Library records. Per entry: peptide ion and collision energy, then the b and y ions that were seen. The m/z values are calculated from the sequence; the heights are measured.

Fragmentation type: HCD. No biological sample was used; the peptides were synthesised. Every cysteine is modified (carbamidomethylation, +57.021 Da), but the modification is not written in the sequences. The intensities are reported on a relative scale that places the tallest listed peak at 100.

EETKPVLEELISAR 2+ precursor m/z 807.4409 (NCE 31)
175.119(4%) "y1"
246.156(1%) "y2"
259.092(7%) "b2"
333.188(3%) "y3"
360.140(5%) "b3"
446.272(2%) "y4"
488.235(1%) "b4"
559.356(3%) "y5"
563.827(6%) "y10^2"
585.288(1%) "b5"
627.874(9%) "y11^2"
678.398(5%) "y12^2"
684.356(1%) "b6"
688.399(4%) "y6"
742.920(1%) "y13^2"
797.440(1%) "b7"
817.441(7%) "y7"
926.483(1%) "b8"
930.525(11%) "y8"
1029.594(6%) "y9"
1126.647(100%) "y10"
1168.610(1%) "b10"
1254.742(2%) "y11"
1355.789(2%) "y12"

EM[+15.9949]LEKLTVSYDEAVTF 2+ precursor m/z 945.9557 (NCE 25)
166.086(6%) "y1"
267.134(67%) "y2"
277.085(3%) "b2"
366.202(10%) "y3"
519.212(4%) "b4"
663.318(18%) "b11^2"
727.840(57%) "b12^2"
760.391(14%) "b6"
763.358(100%) "b13^2"
812.892(18%) "b14^2"
861.439(11%) "b7"
863.416(41%) "b15^2"
931.404(10%) "y8"
960.507(39%) "b8"
1047.539(10%) "b9"
1210.602(10%) "b10"
1325.629(7%) "b11"
1454.672(3%) "b12"
1525.709(10%) "b13"
1624.777(12%) "b14"

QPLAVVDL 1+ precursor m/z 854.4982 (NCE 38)
132.102(5%) "y1"
226.119(29%) "b2"
247.129(31%) "y2"
339.203(100%) "b3"
346.197(7%) "y3"
410.240(42%) "b4"
509.308(18%) "b5"
608.377(4%) "b6"
723.404(36%) "b7"

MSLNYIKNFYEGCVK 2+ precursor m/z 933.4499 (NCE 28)
147.113(21%) "y1"
246.181(21%) "y2"
332.164(16%) "b3"
406.212(14%) "y3"
446.207(32%) "b4"
463.233(53%) "y4"
592.276(28%) "y5"
609.270(39%) "b5"
722.354(26%) "b6"
755.339(30%) "y6"
767.872(33%) "y12^2"
824.414(60%) "y13^2"
867.930(34%) "y14^2"
902.408(39%) "y7"
1016.451(85%) "y8"
1111.560(20%) "b9"
1144.546(100%) "y9"
1257.630(64%) "y10"
1420.693(40%) "y11"

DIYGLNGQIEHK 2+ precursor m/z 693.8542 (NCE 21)
147.113(6%) "y1"
229.118(17%) "b2"
284.172(10%) "y2"
392.182(8%) "b3"
413.214(8%) "y3"
449.203(17%) "b4"
469.756(2%) "y8^2"
498.267(13%) "y9^2"
526.298(5%) "y4"
562.287(10%) "b5"
579.799(100%) "y10^2"
620.801(1%) "b11^2"
636.341(10%) "y11^2"
654.357(2%) "y5"
676.330(6%) "b6"
711.378(14%) "y6"
733.352(1%) "b7"
825.421(24%) "y7"
861.410(2%) "b8"
938.505(5%) "y8"
974.494(3%) "b9"
995.527(19%) "y9"
1103.537(2%) "b10"
1158.590(11%) "y10"
1240.596(4%) "b11"

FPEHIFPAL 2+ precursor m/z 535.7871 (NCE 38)
132.102(43%) "y1"
203.139(11%) "y2"
245.128(10%) "b2"
300.192(49%) "y3"
312.661(11%) "b5^2"
386.195(5%) "b6^2"
511.230(56%) "b4"
624.314(100%) "b5"
771.382(60%) "b6"

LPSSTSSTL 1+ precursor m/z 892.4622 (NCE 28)
211.144(19%) "b2"
298.176(13%) "b3"
385.208(15%) "b4"
486.256(29%) "b5"
573.288(19%) "b6"
660.320(18%) "b7"
682.325(11%) "y7"
761.368(24%) "b8"
779.378(100%) "y8"

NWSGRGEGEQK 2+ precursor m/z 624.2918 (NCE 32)
147.113(38%) "y1"
275.171(29%) "y2"
301.130(30%) "b2"
388.162(3%) "b3"
461.235(16%) "y4"
474.231(15%) "y9^2"
487.210(3%) "b9^2"
567.270(35%) "y10^2"
601.284(4%) "b5"
647.299(4%) "y6"
787.348(26%) "b7"
844.370(12%) "b8"
860.422(24%) "y8"
947.454(100%) "y9"
973.412(95%) "b9"
1101.471(47%) "b10"
1133.533(3%) "y10"

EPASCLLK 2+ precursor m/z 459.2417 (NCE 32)
147.113(67%) "y1"
227.103(1%) "b2"
260.197(67%) "y2"
346.194(2%) "y6^2"
373.281(20%) "y3"
394.720(25%) "y7^2"
533.312(44%) "y4"
620.344(68%) "y5"
691.381(100%) "y6"
788.433(3%) "y7"